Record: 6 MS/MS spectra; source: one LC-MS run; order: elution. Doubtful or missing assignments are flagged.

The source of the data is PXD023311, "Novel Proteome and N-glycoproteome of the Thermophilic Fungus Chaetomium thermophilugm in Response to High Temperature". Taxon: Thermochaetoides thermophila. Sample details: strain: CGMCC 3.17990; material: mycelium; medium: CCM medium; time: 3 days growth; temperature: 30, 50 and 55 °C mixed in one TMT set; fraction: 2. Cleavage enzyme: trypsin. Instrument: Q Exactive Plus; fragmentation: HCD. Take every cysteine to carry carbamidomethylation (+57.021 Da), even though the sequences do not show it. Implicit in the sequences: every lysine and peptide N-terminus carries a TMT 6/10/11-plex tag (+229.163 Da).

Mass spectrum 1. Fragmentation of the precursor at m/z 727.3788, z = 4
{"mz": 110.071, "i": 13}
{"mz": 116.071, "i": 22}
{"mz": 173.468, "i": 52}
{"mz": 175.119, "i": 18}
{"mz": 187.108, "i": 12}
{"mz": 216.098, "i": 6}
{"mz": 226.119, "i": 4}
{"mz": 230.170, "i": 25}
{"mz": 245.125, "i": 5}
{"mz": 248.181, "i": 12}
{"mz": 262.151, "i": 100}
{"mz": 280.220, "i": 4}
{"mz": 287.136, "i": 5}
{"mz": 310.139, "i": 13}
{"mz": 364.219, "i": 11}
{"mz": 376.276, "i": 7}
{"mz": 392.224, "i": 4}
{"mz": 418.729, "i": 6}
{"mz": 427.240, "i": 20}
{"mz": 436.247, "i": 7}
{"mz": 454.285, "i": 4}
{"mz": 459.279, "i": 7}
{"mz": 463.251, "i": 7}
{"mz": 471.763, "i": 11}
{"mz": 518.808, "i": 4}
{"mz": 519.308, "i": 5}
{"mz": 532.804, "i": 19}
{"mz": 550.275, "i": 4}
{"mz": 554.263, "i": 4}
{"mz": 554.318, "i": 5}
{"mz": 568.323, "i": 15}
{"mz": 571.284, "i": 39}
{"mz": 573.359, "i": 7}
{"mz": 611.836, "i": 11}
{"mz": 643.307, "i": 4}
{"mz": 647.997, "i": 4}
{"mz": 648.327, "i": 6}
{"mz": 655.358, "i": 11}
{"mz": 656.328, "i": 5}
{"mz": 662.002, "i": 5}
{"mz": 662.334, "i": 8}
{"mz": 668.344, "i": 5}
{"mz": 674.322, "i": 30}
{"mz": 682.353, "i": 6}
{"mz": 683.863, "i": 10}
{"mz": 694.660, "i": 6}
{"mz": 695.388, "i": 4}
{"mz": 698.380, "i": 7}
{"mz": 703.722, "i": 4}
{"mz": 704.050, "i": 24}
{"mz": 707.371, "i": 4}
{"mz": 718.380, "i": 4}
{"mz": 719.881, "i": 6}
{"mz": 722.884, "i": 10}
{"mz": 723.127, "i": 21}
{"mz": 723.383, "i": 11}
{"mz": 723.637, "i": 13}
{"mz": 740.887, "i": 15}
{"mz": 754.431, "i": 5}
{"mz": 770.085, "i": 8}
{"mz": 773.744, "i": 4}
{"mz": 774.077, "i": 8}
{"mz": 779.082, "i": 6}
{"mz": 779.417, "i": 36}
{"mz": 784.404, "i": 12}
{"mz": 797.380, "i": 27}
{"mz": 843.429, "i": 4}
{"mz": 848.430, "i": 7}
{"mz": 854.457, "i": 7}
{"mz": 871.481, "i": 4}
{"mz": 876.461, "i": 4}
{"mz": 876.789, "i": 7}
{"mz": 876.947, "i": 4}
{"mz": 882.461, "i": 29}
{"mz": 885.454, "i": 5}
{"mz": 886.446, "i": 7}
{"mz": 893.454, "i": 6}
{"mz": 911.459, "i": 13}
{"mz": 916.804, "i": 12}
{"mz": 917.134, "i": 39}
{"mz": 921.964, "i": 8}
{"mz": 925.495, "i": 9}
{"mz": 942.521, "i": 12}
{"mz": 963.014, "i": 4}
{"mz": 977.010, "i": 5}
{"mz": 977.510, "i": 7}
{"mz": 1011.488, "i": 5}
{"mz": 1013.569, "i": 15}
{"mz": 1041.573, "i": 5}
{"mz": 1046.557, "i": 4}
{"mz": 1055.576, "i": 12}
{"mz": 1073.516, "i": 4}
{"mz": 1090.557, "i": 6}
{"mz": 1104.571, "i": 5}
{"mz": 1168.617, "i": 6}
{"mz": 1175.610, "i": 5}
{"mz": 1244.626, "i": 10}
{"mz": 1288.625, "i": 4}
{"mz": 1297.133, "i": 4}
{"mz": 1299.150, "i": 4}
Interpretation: KSSSSEASSGNSQGKPEPPDSR 99%
Mods: only the fixed ones
Molecular formula: C111[13C]12H203N32[15N]3O45
Error: -4.3 ppm
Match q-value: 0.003
Species: Chaetomium thermophilum
Peak annotations: y_1 175.119, int(SQ) 216.098, intact tag 230.170, y_2-17 245.125, y_2 262.151, int(PPD) 310.139, b_5-18^2 459.279, b_6^2 532.804, y_5-17 554.263, b_7^2 568.323, y_5 571.284, b_8^2 611.836, b_9^2 655.358, b_10^2 683.863, b_15^3 704.050, p-18^4 722.884, p-17^4 723.127, p-17^4 13C 723.383, p-17^4 13C2 723.637, b_11^2 740.887, b_17^3 779.417, b_12^2 784.404, y_7 797.380, b_13^2 848.430, b_14^2 876.947, b_20^3 882.461, y_15^2 886.446, y_16^2 921.964, b_15-18^2 1046.557, b_15^2 1055.576, y_19^2 1073.516, b_17^2 1168.617

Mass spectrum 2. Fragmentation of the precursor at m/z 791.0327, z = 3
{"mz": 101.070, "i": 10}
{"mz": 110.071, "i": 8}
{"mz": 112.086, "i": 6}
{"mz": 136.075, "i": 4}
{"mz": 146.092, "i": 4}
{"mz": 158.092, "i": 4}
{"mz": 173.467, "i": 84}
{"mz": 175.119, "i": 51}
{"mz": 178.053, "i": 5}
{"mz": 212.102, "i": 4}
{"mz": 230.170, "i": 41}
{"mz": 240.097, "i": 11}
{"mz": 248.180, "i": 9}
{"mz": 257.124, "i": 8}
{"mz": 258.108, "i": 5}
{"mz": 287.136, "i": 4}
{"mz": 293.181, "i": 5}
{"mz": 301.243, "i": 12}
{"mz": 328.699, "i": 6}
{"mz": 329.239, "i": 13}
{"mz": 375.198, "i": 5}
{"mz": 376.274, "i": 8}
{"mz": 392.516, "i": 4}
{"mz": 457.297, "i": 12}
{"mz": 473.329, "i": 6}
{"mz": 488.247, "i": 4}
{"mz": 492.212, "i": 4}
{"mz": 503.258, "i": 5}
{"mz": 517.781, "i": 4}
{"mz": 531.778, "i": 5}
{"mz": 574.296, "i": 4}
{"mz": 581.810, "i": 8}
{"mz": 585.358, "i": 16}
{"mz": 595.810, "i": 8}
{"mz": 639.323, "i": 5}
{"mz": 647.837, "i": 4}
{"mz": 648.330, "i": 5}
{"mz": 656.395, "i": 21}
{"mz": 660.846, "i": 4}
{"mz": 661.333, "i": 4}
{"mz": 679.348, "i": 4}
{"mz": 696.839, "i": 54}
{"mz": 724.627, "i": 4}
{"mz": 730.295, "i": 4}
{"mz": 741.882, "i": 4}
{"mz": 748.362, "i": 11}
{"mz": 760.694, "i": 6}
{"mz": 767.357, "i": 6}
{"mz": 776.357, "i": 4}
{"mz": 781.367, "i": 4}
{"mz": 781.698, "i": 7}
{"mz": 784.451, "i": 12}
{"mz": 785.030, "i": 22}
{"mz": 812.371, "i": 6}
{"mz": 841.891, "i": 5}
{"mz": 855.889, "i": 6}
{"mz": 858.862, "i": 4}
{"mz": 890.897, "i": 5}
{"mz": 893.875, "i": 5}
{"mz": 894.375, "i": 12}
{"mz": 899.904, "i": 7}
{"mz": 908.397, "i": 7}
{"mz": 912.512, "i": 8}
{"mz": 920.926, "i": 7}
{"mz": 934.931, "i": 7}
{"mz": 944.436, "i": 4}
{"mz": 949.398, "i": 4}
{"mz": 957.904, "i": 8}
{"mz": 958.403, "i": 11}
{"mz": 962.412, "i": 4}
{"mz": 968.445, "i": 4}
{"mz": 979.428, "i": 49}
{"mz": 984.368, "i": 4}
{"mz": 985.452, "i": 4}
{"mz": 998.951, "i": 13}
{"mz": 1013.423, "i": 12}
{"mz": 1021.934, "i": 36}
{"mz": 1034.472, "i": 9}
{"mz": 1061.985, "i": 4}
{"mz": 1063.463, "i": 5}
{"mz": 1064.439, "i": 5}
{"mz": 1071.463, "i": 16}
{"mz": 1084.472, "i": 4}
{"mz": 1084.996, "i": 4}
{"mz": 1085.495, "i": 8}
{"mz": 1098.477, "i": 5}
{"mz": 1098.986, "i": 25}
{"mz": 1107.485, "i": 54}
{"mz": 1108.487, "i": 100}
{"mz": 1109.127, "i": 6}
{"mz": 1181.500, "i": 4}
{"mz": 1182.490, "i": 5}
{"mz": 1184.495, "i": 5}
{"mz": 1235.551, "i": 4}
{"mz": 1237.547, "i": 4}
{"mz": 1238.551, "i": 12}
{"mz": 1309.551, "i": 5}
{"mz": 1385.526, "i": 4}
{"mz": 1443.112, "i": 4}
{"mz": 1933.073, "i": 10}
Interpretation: unassigned

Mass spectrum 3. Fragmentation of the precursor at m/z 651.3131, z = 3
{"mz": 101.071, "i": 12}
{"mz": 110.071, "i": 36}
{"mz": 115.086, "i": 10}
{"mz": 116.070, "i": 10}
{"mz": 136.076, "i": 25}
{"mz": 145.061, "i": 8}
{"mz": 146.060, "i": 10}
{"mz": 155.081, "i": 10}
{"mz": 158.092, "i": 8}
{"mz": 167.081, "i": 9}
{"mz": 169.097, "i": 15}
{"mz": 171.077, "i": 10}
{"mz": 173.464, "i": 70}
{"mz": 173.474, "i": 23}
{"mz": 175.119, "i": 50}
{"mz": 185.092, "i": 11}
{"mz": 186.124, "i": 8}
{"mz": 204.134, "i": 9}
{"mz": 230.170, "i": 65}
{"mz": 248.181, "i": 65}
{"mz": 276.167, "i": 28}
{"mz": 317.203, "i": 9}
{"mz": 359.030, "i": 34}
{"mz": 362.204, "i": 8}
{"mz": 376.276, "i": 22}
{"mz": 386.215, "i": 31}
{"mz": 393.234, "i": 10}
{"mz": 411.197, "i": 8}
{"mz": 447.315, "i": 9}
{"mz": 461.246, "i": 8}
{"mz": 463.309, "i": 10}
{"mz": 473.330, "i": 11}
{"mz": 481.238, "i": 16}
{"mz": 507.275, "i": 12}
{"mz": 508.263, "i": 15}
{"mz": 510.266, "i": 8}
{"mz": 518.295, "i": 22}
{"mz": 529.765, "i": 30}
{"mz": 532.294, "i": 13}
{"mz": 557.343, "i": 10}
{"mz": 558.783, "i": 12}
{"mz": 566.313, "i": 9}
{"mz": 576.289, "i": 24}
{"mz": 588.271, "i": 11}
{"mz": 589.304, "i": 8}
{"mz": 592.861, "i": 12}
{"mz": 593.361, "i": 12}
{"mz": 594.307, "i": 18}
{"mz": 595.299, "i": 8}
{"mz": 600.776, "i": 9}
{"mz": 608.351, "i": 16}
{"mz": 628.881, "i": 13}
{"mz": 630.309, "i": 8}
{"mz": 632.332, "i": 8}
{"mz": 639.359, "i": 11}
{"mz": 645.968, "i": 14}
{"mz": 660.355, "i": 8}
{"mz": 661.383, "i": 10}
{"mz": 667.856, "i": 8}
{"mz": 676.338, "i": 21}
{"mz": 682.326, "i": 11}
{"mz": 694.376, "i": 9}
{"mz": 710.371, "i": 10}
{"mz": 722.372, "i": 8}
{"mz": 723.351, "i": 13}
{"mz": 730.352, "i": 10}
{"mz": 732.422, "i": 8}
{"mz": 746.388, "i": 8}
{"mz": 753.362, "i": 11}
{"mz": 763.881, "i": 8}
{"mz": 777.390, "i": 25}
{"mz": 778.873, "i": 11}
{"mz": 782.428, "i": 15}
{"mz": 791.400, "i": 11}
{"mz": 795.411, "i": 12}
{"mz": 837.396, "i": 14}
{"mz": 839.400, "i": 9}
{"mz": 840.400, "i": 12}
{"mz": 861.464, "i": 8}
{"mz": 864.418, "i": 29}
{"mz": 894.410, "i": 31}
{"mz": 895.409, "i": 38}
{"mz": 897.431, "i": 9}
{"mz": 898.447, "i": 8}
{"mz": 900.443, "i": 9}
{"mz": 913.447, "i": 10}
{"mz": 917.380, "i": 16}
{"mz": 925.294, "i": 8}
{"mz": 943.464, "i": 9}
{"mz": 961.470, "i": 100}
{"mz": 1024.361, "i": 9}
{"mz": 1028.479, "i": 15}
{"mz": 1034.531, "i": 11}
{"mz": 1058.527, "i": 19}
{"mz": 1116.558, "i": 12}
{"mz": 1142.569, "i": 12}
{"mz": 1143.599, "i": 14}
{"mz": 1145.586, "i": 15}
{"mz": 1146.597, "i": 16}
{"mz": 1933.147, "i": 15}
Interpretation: YNSQN(deam)GPPSTSQQASR 75%; YNSQ(deam)NGPPSTSQQASR 20%
Species: Chaetomium thermophilum
Peak annotations (top candidate): imm. Q 101.071, imm. Y 136.076, y_1-17 158.092, y_1 175.119, intact tag 230.170, b_1 393.234, y_4 461.246, y_9^2 481.238, b_2 507.275, y_10^2 529.765, a_3 566.313, y_5 589.304, b_3 594.307, y_6 676.338, a_4 694.376, b_4 722.372, y_7 777.390, b_5 837.396, y_8 864.418, b_6 894.410, y_9-18 943.464, y_9 961.470, y_10 1058.527

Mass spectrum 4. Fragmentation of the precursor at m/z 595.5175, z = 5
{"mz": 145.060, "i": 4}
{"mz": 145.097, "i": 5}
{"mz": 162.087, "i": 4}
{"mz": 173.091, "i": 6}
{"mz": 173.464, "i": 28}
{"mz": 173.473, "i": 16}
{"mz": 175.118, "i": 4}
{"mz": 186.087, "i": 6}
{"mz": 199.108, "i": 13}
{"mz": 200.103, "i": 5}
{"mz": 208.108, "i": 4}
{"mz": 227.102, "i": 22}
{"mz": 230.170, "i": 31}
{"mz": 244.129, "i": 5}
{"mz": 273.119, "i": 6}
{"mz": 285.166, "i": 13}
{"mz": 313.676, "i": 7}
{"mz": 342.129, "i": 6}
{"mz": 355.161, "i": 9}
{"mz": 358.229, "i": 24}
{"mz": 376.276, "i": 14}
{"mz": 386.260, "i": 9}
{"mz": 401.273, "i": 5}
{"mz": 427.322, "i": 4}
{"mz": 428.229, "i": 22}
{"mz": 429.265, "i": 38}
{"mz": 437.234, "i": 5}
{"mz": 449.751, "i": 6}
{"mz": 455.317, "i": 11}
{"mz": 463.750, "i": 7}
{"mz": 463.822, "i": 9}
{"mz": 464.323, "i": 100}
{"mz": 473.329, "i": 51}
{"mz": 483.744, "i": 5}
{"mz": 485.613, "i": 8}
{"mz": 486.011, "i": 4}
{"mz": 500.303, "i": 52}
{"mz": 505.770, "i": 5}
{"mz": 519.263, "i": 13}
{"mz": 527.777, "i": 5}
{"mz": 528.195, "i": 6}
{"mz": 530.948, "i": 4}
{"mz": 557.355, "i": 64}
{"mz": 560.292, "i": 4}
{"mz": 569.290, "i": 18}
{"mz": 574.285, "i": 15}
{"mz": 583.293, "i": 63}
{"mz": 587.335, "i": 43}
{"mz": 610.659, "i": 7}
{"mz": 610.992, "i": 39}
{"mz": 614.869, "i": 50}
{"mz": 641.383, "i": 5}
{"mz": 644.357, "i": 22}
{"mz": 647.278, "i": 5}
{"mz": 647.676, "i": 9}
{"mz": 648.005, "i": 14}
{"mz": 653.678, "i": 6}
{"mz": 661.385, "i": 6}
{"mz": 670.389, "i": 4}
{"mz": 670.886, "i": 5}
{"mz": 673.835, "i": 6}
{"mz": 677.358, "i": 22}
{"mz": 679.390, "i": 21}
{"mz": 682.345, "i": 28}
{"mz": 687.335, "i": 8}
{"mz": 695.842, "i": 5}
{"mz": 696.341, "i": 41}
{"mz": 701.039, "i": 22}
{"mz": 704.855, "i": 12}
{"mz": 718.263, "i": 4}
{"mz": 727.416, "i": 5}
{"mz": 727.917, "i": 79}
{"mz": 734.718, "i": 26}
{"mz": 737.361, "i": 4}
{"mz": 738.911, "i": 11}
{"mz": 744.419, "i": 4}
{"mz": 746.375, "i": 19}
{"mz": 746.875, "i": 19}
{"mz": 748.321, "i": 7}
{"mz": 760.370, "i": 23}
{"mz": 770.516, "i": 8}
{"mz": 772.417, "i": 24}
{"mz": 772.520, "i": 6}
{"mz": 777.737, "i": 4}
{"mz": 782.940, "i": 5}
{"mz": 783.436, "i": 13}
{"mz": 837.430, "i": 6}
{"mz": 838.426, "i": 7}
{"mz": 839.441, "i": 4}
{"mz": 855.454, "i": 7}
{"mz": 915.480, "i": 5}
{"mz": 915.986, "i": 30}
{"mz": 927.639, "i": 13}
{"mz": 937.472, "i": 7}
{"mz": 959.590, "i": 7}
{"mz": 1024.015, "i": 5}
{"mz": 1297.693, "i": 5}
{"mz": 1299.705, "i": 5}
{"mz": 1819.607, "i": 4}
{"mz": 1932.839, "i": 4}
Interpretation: QAASGQTAAQPEQPEDGEPKPK with a sodium ion in place of a proton (+21.982 Da); the site is not settled 90%
Species: Chaetomium thermophilum
Peak annotations: int(SG) 145.060, int(TA-28) 145.097, int(TA) 173.091, int(GQ) 186.087, int(PE-28) 199.108, int(AQ) 200.103, int(PE) 227.102, intact tag 230.170, int(TAA) 244.129, int(SGQ) 273.119, int(PED) 342.129, int(QPE) 355.161, b_1 358.229, y_1 376.276, a_2 401.273, b_2 429.265, y_2-18 455.317, y_4^2 464.323, y_2 473.329, y_9^3 485.613, b_3 500.303, int(PEDGE) 528.195, y_6^2 557.355, b_4 587.335, y_12^3 610.992, y_7^2 614.869, int(GEPK) 641.383, b_5 644.357, y_13^3 653.678, y_8-18^2 670.389, y_8-18^2 13C 670.886, y_14^3 677.358, y_8^2 679.390, y_15^3 701.039, int(PE(na)QPED) 718.263, y_9^2 727.917, y_16^3 734.718, a_6 744.419, b_6 772.417, y_10-18^2 782.940, y_10-17^2 783.436, b_7-18 855.454, y_12^2 915.986, y_4 927.639

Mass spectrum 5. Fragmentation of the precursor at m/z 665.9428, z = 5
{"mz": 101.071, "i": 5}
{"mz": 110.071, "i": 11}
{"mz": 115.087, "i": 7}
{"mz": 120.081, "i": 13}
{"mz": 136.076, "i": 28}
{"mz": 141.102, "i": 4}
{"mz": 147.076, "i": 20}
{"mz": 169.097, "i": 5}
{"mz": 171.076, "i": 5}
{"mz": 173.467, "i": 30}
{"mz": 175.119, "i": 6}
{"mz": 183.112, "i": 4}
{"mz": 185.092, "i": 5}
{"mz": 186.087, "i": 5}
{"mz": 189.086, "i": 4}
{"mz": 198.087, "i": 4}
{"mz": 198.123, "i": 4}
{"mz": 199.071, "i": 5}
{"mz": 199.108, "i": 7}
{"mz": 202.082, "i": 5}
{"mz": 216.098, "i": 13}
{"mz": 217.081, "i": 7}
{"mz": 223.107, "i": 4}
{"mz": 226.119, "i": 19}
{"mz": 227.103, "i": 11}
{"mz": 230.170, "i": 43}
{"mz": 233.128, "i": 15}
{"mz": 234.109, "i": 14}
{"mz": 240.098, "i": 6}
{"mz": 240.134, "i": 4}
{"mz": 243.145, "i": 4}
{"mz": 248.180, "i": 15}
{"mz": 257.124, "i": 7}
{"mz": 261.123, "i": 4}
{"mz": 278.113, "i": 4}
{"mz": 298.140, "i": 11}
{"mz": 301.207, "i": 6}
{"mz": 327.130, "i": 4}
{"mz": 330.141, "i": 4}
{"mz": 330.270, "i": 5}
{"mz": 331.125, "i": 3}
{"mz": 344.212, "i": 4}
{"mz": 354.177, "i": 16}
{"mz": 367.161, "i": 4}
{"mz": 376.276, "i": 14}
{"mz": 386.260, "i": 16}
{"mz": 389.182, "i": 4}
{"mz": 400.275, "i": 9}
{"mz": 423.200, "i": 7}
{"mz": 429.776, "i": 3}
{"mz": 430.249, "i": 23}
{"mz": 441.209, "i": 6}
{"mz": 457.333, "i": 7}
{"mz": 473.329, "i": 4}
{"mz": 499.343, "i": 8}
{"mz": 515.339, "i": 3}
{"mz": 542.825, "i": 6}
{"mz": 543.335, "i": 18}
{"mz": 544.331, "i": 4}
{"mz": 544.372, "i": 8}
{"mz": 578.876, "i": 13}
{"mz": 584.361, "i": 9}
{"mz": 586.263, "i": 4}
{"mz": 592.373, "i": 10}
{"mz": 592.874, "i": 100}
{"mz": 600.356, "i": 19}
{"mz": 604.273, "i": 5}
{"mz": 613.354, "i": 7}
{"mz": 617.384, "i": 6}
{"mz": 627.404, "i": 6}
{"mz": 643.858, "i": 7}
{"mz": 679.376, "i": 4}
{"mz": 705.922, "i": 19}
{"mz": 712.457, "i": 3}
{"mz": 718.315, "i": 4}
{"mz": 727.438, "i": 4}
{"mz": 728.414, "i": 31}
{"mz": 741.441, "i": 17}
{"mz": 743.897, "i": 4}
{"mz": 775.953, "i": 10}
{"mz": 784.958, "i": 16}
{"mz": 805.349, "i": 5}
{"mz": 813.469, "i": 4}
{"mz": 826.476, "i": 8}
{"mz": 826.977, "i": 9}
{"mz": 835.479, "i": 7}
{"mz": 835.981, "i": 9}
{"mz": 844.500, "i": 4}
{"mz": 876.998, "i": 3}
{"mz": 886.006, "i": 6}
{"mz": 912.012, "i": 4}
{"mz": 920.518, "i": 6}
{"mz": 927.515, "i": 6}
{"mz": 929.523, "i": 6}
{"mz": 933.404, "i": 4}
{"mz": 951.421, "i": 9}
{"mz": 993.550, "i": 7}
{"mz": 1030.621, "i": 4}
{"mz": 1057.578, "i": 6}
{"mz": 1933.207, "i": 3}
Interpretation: AELGQVKPEASTTSQQPYPQQSYNSQ picked at isotope +1 99%
Mods: only the fixed ones
Molecular formula: C138[13C]8H228N36[15N]2O50
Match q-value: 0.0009
Species: Chaetomium thermophilum
Peak annotations: imm. Q 101.071, imm. Y 136.076, y_1 147.076, int(ST-18) 171.076, int(GQ) 186.087, int(ST) 189.086, int(QP-28) 198.123, int(PE-28) 199.108, int(NS) 202.082, y_2-18 216.098, y_2-17 217.081, int(QP) 226.119, int(PE) 227.103, intact tag 230.170, int(PY-28) 233.128, y_2 234.109, int(QQ) 257.124, int(PY) 261.123, int(YN) 278.113, int(PEA) 298.140, b_1 301.207, y_3-18 330.141, y_3-17 331.125, int(QQP) 354.177, int(QPY) 389.182, b_2 430.249, int(SQQP) 441.209, int(VK) 457.333, a_3 515.339, b_3 543.335, b_7-17^2 584.361, b_7^2 592.874, b_4 600.356, int(PQQSY) 604.273, b_9^2 705.922, int(PQQSYN) 718.315, b_5 728.414, b_10^2 741.441, b_11-18^2 775.953, b_11^2 784.958, b_12-18^2 826.476, b_12-18^2 13C 826.977, b_12^2 835.479, b_12^2 13C 835.981, b_13-18^2 876.998, b_13^2 886.006, b_14-18^2 920.518, b_14^2 929.523, y_8-18 933.404, y_8 951.421, b_15^2 993.550, b_16^2 1057.578

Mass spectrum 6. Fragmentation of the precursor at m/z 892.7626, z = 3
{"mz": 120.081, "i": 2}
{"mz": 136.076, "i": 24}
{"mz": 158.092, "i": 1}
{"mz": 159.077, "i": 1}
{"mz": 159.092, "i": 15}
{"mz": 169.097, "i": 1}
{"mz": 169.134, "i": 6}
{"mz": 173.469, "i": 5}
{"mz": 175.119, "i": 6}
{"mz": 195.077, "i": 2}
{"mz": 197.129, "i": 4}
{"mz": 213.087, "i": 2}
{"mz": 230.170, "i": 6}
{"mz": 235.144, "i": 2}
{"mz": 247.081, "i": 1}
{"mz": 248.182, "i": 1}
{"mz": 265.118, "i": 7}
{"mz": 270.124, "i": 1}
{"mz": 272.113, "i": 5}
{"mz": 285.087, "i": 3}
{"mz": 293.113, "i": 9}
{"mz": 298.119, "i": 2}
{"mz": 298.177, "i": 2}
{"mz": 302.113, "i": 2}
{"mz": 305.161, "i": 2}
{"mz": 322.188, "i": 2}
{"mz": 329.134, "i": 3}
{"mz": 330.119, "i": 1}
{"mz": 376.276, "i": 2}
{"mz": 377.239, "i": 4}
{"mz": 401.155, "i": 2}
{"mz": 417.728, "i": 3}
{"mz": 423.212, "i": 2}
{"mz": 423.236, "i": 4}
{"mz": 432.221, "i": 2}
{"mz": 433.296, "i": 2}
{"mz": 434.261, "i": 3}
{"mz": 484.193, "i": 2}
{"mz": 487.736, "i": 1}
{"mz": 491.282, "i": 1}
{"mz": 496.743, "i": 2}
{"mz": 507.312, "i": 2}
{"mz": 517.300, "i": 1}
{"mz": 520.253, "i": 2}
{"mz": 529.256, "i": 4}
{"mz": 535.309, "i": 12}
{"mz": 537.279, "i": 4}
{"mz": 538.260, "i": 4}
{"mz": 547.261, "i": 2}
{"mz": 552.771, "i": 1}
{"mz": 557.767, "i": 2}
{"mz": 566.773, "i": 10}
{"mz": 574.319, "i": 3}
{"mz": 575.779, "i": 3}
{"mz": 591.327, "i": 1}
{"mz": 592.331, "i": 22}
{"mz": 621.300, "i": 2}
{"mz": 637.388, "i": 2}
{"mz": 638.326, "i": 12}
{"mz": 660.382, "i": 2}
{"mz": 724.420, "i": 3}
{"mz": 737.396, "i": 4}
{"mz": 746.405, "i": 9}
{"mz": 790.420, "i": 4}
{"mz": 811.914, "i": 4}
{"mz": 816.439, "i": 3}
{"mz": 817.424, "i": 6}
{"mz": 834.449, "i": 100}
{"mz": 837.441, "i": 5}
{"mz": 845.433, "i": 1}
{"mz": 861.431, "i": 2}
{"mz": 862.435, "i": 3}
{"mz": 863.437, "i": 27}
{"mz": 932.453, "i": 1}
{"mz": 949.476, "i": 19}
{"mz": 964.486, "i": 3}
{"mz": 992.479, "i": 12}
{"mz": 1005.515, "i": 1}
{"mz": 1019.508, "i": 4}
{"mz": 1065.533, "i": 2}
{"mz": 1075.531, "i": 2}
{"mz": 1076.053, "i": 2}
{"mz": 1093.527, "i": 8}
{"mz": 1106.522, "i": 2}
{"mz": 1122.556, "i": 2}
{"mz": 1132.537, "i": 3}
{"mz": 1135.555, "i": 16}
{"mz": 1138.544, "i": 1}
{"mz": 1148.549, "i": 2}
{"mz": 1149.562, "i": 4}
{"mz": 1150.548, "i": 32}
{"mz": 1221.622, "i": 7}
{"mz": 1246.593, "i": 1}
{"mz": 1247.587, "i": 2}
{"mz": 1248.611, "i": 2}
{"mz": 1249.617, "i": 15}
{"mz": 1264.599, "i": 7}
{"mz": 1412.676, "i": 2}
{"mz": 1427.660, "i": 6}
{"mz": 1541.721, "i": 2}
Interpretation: FGTGPGN(deam)ETGVYEWDPVTNTFR picked at isotope +2 90%
Mods: deamidation on N7
Molecular formula: C118[13C]4H173N28[15N]O39
Species: Chaetomium thermophilum
Peak annotations: imm. F 120.081, imm. Y 136.076, y_1-17 158.092, int(GT) 159.077, imm. W 159.092, int(PV-28) 169.134, y_1 175.119, int(PV) 197.129, int(DP) 213.087, intact tag 230.170, int(YE-28) 265.118, int(YE) 293.113, int(PVT) 298.177, int(WD) 302.113, y_2-17 305.161, y_2 322.188, b_1 377.239, y_7^2 417.728, y_3 423.236, b_2 434.261, a_3 507.312, b_3-18 517.300, y_4-17 520.253, b_3 535.309, y_4 537.279, b_4-18 574.319, b_4 592.331, y_5-17 621.300, y_5 638.326, y_6 737.396, b_6 746.405, y_7-18 816.439, y_7-17 817.424, y_7 834.449, b_7 861.431, b_7 13C 862.435, b_7 13C2 863.437, y_8-17 932.453, y_8 949.476, y_9 1135.555, b_10 1148.549, b_10 13C 1149.562, y_10-18 1246.593, y_10-18 13C 1247.587, y_10 1264.599, y_11 1427.660